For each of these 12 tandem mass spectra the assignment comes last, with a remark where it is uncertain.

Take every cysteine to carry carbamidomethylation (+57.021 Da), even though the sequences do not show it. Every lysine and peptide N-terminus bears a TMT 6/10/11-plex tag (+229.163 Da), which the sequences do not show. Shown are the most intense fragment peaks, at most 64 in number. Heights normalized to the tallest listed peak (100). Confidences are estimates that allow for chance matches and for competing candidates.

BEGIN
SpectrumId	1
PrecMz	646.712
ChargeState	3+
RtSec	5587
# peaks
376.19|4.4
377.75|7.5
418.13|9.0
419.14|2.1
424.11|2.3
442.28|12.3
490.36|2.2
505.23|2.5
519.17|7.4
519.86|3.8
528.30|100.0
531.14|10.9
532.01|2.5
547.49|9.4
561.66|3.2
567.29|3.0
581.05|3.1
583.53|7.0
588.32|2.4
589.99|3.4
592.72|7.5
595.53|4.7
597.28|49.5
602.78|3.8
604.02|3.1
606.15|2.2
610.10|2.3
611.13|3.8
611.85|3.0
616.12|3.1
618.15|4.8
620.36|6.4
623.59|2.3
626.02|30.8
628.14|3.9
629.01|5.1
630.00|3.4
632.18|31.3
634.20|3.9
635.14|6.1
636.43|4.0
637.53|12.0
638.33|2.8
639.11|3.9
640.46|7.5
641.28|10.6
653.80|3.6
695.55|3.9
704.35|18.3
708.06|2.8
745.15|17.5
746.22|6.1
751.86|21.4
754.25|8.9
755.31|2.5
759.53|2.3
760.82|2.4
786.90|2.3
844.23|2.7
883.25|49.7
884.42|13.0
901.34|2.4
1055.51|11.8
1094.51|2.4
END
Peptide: LNALLEPGGVLTINER (almost certain)
Modified residues: only the fixed ones
Cleavages seen: 9 of 15
Matched peaks:
418.13  y3
531.14  y4
632.18  y5
745.15  y6
844.23  y7
901.34  y8
1055.51  y10
592.72  y11++
641.28  b4
754.25  b5
883.25  b6
1094.51  b9
547.49  b9++
597.28  b10++
704.35  b12++
751.86  b13-H2O++
442.28  y8-H2O++ or b6++
528.30  y10++ or b3
419.14  y3 13C
532.01  y4 13C
746.22  y6 13C
755.31  b5 13C
884.42  b6 13C

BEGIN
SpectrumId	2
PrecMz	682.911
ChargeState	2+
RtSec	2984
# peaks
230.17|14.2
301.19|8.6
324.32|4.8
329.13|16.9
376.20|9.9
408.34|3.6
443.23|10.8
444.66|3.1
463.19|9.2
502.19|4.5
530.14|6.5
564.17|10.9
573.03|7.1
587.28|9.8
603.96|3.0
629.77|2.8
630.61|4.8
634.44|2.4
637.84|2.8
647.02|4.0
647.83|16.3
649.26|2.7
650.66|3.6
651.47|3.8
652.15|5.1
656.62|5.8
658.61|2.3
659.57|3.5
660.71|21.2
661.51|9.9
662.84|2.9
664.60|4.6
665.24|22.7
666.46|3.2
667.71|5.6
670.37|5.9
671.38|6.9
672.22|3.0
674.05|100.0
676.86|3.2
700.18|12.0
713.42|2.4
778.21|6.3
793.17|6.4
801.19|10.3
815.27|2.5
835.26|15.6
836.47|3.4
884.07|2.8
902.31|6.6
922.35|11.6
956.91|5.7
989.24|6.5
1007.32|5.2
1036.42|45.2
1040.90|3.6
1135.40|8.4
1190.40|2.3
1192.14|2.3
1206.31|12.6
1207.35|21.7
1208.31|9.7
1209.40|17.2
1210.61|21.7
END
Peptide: VNSGLTTSK (almost certain)
Modified residues: only the fixed ones
Cleavages seen: 8 of 8
Matched peaks:
376.20  y1
463.19  y2
564.17  y3
665.24  y4
778.21  y5
835.26  y6
922.35  y7
1036.42  y8
329.13  b1
443.23  b2
530.14  b3
587.28  b4
700.18  b5
801.19  b6
902.31  b7
989.24  b8
301.19  a1
502.19  a3
674.05  prec-H2O++

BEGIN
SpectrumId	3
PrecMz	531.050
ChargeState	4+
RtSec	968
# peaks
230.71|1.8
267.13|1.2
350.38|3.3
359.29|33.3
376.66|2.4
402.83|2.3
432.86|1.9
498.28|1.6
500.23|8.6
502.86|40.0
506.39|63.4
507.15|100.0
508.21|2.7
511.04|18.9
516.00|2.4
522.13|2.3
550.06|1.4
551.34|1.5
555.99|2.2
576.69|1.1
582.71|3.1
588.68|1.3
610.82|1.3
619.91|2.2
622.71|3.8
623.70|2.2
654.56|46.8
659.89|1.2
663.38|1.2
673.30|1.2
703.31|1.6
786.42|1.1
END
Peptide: KSEVQAHS[Phospho]PSRK (about even) / KSEVQAHSPS[Phospho]RK (about even)
Matched peaks (first sequence):
511.04  y6++
516.00  b5++
619.91  b7++
654.56  b8-H3PO4++
506.39  prec-H3PO4++++

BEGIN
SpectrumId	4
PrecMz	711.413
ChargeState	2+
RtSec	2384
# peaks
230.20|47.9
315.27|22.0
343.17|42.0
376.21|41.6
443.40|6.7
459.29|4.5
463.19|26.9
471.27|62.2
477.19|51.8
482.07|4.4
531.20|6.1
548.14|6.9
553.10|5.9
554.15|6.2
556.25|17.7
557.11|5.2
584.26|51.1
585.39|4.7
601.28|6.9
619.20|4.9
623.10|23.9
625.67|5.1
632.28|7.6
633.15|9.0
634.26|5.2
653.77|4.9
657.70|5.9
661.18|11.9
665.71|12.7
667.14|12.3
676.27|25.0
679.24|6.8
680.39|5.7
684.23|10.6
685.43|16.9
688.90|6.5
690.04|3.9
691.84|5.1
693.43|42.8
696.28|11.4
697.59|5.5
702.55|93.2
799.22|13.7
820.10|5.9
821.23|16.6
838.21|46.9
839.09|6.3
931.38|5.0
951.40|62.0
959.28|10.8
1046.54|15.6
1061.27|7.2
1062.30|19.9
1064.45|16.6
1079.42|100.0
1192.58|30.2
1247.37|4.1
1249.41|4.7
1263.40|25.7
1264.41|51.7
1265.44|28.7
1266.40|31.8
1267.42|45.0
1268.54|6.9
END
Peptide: IQLQSCSK (almost certain)
Modified residues: only the fixed ones
Cleavages seen: 6 of 7
Matched peaks:
376.21  y1
463.19  y2
623.10  y3
838.21  y5
951.40  y6
1079.42  y7
343.17  b1
471.27  b2
584.26  b3
959.28  b6
1046.54  b7
821.23  y5-NH3
531.20  y7-H2O++
315.27  a1
556.25  a3
931.38  a6
702.55  prec-H2O++
585.39  b3 13C
839.09  y5 13C

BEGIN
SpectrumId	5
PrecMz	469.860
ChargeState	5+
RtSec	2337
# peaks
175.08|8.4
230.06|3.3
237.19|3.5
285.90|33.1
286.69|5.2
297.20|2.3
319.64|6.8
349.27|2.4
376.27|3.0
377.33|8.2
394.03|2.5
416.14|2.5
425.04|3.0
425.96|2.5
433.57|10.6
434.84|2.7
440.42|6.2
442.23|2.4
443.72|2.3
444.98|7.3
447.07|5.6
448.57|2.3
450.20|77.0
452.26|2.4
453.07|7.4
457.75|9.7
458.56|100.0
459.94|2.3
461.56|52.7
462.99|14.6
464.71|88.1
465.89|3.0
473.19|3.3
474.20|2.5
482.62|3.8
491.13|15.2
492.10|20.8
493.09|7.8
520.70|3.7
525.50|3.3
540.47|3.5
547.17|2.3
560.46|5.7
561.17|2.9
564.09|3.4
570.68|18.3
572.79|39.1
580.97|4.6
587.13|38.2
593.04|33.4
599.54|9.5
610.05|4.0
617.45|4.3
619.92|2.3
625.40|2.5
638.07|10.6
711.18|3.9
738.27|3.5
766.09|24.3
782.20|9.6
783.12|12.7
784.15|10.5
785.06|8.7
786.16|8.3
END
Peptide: DIATQLISNM[Oxidation]DINVILGGGR (highly likely)
Modified residues: oxidation on M10
Cleavages seen: 5 of 19
Matched peaks:
175.08  y1
450.20  y9++
580.97  y11++
638.07  y12++
458.56  b2

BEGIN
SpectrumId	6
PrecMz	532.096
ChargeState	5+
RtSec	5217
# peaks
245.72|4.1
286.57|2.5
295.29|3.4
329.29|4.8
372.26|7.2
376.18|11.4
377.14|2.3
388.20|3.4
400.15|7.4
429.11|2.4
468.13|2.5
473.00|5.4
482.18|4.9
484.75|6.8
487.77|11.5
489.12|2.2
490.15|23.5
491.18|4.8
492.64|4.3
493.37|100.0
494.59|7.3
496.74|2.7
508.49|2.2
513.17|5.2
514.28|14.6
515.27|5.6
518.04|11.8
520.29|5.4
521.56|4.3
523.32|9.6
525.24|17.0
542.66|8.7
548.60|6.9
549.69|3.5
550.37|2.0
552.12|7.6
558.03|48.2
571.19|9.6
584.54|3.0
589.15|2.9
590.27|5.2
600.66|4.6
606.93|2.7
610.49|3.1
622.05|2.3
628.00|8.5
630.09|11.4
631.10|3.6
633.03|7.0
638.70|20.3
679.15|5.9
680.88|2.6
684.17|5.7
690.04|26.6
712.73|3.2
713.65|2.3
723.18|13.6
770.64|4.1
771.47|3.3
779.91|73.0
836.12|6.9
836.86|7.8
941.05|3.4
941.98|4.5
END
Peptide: AVDDLNLHSYSNLPIWVNK (almost certain)
Modified residues: only the fixed ones
Cleavages seen: 7 of 18
Matched peaks:
376.18  y1
490.15  y2
493.37  y6++
638.70  y14+++
400.15  b2
630.09  b4
779.91  b12++
571.19  y3-H2O
377.14  y1 13C
491.18  y2 13C
631.10  b4 13C

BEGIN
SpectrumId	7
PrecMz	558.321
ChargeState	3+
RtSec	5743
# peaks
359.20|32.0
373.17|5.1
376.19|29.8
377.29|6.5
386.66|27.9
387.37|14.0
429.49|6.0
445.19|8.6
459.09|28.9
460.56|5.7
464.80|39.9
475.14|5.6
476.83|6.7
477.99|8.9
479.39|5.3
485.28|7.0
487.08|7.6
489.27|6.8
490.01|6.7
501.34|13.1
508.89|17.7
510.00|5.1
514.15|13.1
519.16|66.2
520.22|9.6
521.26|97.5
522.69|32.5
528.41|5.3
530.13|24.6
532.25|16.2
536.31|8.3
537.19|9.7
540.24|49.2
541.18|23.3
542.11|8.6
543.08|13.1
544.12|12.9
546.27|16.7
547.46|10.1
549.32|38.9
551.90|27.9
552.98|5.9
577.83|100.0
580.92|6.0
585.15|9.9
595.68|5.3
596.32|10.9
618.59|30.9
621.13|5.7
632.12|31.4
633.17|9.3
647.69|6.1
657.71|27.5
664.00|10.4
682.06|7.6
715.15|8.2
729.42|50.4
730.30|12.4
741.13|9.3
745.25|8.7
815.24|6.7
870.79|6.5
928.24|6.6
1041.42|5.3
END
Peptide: ELTELLLLCPSR (highly likely)
Modified residues: only the fixed ones
Cleavages seen: 4 of 11
Matched peaks:
519.16  y4
632.12  y5
745.25  y6
373.17  y6++
815.24  b5
464.80  b6++
1041.42  b7
521.26  b7++
577.83  b8++
741.13  b11-H2O++
359.20  y3 or b1
657.71  y11++ or b9++
520.22  y4 13C
633.17  y5 13C

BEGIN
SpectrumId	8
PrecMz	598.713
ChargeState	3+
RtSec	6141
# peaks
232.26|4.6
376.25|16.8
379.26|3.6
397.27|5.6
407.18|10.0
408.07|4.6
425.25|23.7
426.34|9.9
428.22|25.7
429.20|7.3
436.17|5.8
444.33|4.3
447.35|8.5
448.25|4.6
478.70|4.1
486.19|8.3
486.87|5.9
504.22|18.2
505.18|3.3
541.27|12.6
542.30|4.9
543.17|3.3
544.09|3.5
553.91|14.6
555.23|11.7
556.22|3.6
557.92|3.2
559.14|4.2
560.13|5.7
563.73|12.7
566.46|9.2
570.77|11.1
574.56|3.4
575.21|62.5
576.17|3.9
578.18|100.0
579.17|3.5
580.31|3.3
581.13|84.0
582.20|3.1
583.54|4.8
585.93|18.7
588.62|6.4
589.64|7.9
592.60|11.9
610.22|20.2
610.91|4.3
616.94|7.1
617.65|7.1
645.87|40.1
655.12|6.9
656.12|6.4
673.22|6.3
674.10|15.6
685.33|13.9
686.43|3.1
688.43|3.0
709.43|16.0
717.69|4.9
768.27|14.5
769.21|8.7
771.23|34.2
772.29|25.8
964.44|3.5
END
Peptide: LQTLPPVQLAQK (highly likely)
Modified residues: only the fixed ones
Cleavages seen: 5 of 11
Matched peaks:
376.25  y1
504.22  y2
575.21  y3
688.43  y4
685.33  b4
553.91  b8++
610.22  b9++
645.87  b10++
486.19  y2-H2O
555.23  y8++ or b3-NH3
592.60  prec-H2O+++
505.18  y2 13C
576.17  y3 13C
686.43  b4 13C

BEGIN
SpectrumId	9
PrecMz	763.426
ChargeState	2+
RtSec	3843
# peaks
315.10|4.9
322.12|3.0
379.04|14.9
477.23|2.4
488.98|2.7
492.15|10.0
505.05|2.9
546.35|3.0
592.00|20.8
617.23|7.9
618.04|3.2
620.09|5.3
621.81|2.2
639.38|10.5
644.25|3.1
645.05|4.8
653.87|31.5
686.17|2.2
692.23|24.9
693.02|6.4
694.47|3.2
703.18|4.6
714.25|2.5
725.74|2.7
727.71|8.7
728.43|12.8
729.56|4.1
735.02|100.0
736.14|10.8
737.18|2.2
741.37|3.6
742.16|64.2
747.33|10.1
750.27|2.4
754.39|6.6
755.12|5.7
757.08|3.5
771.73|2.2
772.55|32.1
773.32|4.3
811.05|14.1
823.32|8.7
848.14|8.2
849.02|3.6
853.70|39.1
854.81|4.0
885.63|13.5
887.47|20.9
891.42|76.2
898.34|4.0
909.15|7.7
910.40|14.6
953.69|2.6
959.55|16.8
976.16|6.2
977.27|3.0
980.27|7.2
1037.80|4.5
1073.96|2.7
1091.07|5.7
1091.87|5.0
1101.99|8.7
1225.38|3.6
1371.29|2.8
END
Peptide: AGFSMADLQK (about even)
Matched peaks:
617.23  y3
1225.38  y9
505.05  b3
592.00  b4
909.15  b7
714.25  y4-H2O
477.23  a3
754.39  prec-H2O++
618.04  y3 13C

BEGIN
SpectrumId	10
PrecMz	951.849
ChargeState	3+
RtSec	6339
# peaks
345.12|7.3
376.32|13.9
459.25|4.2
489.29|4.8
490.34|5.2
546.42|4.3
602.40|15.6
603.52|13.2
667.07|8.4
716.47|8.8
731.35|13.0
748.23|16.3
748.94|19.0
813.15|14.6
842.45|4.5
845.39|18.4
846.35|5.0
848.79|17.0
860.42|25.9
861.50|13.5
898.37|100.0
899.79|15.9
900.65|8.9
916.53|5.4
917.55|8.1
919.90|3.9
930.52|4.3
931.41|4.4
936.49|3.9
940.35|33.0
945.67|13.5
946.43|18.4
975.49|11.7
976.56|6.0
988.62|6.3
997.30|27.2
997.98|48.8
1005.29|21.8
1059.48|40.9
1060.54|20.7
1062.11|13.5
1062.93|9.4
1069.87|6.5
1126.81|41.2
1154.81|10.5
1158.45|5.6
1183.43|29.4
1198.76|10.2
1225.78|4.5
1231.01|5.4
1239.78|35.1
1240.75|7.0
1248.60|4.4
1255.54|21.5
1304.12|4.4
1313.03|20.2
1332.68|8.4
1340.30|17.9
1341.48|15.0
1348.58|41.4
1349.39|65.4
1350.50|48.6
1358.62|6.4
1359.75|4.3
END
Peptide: DNSGLEVDVAEYKDEELLK (almost certain)
Modified residues: only the fixed ones
Cleavages seen: 16 of 18
Matched peaks:
376.32  y1
489.29  y2
602.40  y3
731.35  y4
860.42  y5
975.49  y6
1332.68  y7
667.07  y7++
813.15  y9++
848.79  y10++
898.37  y11++
1005.29  y13++
1069.87  y14++
1154.81  y16++
1255.54  y18++
345.12  b1
459.25  b2
546.42  b3
716.47  b5
845.39  b6
1059.48  b8
1158.45  b9
1358.62  b11
940.35  b13++
997.98  b14++
1062.11  b15++
1126.81  b16++
1183.43  b17++
1239.78  b18++
842.45  y5-H2O
988.62  b14-H2O++
916.53  a7
846.35  b6 13C
861.50  y5 13C
976.56  y6 13C
1060.54  b8 13C
1359.75  b11 13C

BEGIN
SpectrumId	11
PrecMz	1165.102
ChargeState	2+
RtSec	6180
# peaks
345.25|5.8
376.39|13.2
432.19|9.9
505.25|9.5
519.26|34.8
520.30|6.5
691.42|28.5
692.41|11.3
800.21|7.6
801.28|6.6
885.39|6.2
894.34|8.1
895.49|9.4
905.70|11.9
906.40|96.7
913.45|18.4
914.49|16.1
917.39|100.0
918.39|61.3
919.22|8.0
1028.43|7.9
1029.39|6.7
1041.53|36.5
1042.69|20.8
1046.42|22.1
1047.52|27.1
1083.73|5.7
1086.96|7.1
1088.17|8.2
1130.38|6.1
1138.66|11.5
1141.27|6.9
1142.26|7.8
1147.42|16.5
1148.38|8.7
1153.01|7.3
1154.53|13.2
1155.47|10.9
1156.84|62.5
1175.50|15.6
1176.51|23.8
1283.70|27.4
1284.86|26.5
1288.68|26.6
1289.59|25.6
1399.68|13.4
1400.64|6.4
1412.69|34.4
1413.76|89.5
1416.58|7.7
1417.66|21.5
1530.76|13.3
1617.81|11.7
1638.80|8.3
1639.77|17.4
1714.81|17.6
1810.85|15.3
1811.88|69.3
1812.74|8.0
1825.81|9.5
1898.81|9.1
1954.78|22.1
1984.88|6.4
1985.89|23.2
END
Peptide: DSSPPSLQIEEPEWEK (almost certain)
Modified residues: only the fixed ones
Cleavages seen: 11 of 15
Matched peaks:
376.39  y1
505.25  y2
691.42  y3
917.39  y5
1046.42  y6
1175.50  y7
1288.68  y8
1416.58  y9
1810.85  y13
906.40  y13++
1984.88  y15
345.25  b1
432.19  b2
519.26  b3
913.45  b7
1041.53  b8
1154.53  b9
1283.70  b10
1412.69  b11
1638.80  b13
1028.43  y6-H2O
1399.68  y9-NH3
895.49  b7-H2O
885.39  a7
520.30  b3 13C
692.41  y3 13C
918.39  y5 13C
1042.69  b8 13C
1155.47  b9 13C
1284.86  b10 13C
1289.59  y8 13C
1400.64  y9-NH3 13C

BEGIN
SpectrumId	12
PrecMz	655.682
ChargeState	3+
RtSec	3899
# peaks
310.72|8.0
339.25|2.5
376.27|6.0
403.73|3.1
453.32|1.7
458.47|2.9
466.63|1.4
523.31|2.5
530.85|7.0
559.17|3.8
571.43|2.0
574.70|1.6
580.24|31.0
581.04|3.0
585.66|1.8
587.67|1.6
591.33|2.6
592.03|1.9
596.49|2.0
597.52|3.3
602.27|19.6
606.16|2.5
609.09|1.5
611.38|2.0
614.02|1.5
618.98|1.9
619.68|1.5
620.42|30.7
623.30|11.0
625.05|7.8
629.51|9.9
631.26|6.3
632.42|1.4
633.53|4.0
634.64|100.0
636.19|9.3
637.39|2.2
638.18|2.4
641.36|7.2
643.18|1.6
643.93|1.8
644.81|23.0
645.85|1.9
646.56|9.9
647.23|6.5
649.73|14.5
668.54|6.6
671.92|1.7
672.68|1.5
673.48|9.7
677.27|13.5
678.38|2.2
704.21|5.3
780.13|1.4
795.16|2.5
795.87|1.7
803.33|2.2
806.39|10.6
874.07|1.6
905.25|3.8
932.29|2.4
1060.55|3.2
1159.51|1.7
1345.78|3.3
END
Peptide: SETQQEQVEGPFK (almost certain)
Modified residues: only the fixed ones
Cleavages seen: 8 of 12
Matched peaks:
376.27  y1
523.31  y2
620.42  y3
310.72  y3++
677.27  y4
339.25  y4++
806.39  y5
403.73  y5++
803.33  b5
932.29  b6
1060.55  b7
530.85  b7++
1159.51  b8
580.24  b8++
644.81  b9++
1345.78  b10
673.48  b10++
602.27  y3-H2O
636.19  b9-H2O++ or b9-NH3++
649.73  prec-H2O+++
678.38  y4 13C

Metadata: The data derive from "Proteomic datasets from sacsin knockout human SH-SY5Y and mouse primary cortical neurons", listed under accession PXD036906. The biological source of the sample is Mus musculus. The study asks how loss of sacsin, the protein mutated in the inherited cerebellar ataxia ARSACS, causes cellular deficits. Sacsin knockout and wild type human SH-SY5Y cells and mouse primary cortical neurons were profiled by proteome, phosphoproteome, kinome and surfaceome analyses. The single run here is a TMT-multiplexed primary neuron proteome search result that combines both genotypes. Digestion was done with trypsin. Fragmentation was done with CID. Fragment masses are of low resolution, good to about 0.5 m/z.